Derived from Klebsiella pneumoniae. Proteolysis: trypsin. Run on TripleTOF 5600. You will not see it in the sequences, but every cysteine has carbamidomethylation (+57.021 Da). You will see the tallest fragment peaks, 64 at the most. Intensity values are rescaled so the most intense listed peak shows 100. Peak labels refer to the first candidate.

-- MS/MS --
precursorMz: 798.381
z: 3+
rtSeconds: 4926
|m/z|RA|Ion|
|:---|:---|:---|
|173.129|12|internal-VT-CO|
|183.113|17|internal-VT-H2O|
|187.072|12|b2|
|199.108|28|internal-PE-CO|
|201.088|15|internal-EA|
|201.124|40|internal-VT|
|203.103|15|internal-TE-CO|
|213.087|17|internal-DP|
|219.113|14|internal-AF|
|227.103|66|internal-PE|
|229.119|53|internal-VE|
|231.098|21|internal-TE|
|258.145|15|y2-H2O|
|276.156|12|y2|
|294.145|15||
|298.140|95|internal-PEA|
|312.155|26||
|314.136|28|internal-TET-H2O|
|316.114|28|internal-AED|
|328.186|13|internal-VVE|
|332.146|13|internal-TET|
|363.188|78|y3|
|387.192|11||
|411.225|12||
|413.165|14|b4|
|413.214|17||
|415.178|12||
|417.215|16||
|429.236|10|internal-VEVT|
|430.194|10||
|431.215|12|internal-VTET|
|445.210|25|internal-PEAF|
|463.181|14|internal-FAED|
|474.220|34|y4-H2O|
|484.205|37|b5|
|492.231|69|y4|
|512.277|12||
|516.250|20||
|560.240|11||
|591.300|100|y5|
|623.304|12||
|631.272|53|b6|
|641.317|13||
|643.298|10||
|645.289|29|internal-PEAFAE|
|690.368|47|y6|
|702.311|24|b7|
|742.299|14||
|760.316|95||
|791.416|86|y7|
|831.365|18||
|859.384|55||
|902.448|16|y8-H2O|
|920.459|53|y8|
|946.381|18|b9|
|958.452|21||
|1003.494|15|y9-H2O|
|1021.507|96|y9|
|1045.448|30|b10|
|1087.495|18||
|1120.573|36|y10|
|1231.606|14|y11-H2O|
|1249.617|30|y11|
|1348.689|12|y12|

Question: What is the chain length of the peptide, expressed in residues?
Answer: 22 residues long.

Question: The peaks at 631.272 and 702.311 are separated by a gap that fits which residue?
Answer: The gap equals 71.039 and corresponds to alanine (A), which has a residue mass of 71.037.

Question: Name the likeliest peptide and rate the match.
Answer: ADPEAFAEDVVEVTETVVESEK - 99%